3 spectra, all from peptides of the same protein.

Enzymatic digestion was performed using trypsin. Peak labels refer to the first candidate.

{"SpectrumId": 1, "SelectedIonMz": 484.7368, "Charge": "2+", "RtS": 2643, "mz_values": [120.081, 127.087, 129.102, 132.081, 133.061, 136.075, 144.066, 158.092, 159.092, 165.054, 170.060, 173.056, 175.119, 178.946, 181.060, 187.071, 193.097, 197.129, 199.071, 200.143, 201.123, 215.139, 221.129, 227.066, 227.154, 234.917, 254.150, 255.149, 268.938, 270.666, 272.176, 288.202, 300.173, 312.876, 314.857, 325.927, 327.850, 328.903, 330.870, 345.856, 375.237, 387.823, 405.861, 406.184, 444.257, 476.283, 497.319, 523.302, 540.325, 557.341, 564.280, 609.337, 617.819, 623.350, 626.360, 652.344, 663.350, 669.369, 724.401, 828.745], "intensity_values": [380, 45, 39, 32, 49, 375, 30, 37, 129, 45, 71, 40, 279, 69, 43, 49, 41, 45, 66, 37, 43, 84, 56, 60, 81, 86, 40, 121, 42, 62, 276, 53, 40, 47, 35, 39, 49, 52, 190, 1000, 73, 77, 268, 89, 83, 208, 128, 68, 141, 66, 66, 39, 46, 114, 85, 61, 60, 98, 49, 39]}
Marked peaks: y1 +R 175.119, y2 +L 288.202, y3 +S 375.237, y4 +T 476.283, y5 +F 623.350, y6 +T 724.401, y1-NH3 158.092, b2-H2O 227.066, imm F 120.081
Possible sequences: {"EDTFTSLR": 0.99}

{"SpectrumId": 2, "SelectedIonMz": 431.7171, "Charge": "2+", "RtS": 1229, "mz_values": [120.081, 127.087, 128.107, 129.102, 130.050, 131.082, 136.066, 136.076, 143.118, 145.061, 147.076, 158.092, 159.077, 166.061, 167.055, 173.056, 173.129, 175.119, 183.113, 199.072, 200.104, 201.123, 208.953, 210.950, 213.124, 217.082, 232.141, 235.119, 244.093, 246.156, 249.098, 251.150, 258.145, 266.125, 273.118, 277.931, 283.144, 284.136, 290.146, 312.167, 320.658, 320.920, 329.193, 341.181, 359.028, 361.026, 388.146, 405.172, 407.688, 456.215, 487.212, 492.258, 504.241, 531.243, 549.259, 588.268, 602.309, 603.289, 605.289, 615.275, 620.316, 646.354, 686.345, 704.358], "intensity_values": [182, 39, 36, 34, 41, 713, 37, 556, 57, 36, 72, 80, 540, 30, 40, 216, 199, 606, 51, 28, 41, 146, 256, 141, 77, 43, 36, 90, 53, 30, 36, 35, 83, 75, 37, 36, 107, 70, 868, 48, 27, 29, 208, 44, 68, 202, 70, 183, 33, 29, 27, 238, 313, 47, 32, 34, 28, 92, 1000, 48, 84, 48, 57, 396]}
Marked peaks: y1 +R 175.119, y2 +D 290.146, y3 +D 405.172, y4 +V 504.241, y5 +T 605.289, y6 +V 704.358, b2 +SA 159.077, b3 +V 258.145, y1-NH3 158.092, y2-NH3 273.118, y3-NH3 388.146, y4-NH3 487.212, y5-NH3 588.268, y6-H2O 686.345, b4-H2O 341.181, a2 131.082, int VT-CO 173.129, int VT-H2O 183.113, int VT 201.123
Possible sequences: {"SAVTVDDR": 0.99}

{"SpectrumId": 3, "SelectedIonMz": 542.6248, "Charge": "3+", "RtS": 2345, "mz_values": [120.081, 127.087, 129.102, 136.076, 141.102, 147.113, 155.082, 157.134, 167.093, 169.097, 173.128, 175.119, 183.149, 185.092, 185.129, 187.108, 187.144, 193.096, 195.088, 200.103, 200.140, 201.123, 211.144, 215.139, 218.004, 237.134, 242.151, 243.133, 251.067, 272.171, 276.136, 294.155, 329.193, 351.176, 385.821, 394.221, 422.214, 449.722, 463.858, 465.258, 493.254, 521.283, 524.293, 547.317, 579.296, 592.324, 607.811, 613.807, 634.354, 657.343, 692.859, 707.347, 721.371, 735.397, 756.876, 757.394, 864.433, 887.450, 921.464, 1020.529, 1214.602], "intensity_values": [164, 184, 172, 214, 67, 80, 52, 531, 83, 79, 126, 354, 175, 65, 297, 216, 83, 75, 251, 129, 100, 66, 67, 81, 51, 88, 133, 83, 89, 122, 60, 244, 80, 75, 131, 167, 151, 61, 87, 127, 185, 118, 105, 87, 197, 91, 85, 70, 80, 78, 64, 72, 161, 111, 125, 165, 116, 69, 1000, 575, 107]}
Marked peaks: y1 +R 175.119, y5 547.317, y6 +S 634.354, y7 +T 735.397, y8 +E 864.433, y9 +G 921.464, y10 +V 1020.529, y11++ +H 579.296, y12 +G 1214.602, y12++ 607.811, y13++ +V 657.343, y14++ +A 692.859, y15++ +G 721.371, b2 +IA 185.129, b3 +G 242.151, a2 157.134, int GH-CO 167.093, int LS-CO 173.128, int GH 195.088, int AGA 200.103, int LS 201.123, int HV 237.134, int VGH 294.155, int GHVG 351.176
Possible sequences: {"IAGAVGHVGETSTALSR": 0.99}

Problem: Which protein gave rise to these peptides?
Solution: Proteasome activator complex subunit 4 C-terminal domain-containing protein (PTSG_08916, F2UL26, Salpingoeca rosetta).